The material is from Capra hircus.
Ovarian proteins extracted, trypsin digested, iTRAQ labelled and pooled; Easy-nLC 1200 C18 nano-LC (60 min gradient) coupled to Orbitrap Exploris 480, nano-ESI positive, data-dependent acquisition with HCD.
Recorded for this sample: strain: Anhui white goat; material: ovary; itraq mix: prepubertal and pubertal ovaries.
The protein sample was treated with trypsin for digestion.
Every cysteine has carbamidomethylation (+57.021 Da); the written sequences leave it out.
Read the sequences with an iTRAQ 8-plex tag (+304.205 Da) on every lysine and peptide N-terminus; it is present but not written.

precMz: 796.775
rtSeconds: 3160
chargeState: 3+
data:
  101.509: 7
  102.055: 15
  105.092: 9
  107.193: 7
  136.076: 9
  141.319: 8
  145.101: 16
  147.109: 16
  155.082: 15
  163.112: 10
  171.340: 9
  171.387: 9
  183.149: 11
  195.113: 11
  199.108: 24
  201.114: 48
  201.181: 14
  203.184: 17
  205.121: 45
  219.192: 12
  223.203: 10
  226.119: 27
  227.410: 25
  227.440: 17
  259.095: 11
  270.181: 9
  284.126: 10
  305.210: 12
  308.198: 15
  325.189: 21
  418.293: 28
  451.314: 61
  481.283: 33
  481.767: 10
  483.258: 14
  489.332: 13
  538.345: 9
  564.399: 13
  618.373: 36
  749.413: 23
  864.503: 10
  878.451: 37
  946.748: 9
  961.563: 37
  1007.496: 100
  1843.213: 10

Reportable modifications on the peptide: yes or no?
No modifications to list.

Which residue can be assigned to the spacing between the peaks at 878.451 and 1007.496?
Taking the difference yields 129.045, in agreement with glutamate (E), residue mass 129.043.

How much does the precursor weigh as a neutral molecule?
2387.303 Da, from (m/z − 1.00728) × 3.

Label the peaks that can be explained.
451.314 = y1 +K; 564.399 = y2 +I; 864.503 = y5 +GEN; 961.563 = y6 +P; 481.283 = y6^2; 418.293 = b1 +L; 489.332 = b2 +A; 618.373 = b3 +E; 749.413 = b4 +M; 878.451 = b5 +E; 1007.496 = b6 +E; 155.082 = internal PG; 195.113 = internal PP; 102.055 = imm. E; 305.210 = tag ion

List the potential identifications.
LAEMEEPPLLPGENIK (near certain, 99%)

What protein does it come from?
Phosphatidylinositol-3,5-bisphosphate 3-phosphatase MTMR2 (MTMR2, A0A452EXZ6), residues 70 to 85.

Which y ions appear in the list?
y1, y2, y5 and y6.

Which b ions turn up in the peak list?
b1, b2, b3, b4, b5 and b6.

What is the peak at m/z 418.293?
m/z 418.293 represents b1, namely the first residue (L), charge 1+.